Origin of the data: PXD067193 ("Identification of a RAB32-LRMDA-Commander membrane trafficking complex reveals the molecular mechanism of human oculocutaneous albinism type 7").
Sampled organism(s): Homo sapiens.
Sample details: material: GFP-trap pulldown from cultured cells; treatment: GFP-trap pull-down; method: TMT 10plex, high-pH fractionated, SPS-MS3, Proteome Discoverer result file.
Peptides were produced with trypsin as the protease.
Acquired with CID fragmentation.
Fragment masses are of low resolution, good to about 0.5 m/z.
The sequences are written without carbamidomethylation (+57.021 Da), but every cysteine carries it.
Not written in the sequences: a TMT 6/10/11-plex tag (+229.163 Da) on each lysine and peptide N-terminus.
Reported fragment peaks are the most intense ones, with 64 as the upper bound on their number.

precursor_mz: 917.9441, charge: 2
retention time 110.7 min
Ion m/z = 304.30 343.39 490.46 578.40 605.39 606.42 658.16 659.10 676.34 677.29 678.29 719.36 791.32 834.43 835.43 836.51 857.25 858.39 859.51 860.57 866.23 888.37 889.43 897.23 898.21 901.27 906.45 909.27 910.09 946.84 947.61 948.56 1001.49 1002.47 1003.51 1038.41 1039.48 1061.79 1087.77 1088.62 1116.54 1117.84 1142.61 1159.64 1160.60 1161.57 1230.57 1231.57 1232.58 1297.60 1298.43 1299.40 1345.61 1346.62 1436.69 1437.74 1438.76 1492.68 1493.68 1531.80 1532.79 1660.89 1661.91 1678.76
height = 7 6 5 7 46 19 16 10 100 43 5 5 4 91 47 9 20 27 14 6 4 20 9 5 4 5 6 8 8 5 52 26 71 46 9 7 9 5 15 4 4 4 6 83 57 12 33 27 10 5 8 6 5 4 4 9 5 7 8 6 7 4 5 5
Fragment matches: 304.30 is y2 | 676.34 is y5 | 791.32 is y6 | 888.37 is y7 | 1001.49 is y8 | 1116.54 is y9 | 1230.57 is y10 | 1345.61 is y11 | 1492.68 is y12 | 343.39 is b1 | 490.46 is b2 | 605.39 is b3 | 719.36 is b4 | 834.43 is b5 | 947.61 is b6 | 1159.64 is b8 | 1531.80 is b11 | 1660.89 is b12 | 1142.61 is b8-NH3 | 606.42 is b3 iso1 | 677.29 is y5 iso1 | 835.43 is b5 iso1 | 889.43 is y7 iso1 | 948.56 is b6 iso1 | 1002.47 is y8 iso1 | 1160.60 is b8 iso1 | 1231.57 is y10 iso1 | 1346.62 is y11 iso1 | 1493.68 is y12 iso1 | 1532.79 is b11 iso1 | 1661.91 is b12 iso1
Candidate: LFDNDLPDGWEER
P(correct): 99%
Lower-ranked matches: none
Modified residues: only the fixed ones
Theoretical neutral mass: 1833.8736 Da
Mass error: +0.0 ppm
Intensity explained: 76%
Protein: E3 ubiquitin-protein ligase SMURF2 (SMURF2, Q9HAU4)
Residues: 154-166
Species: Homo sapiens
Residues the ladder does not order: G9-E11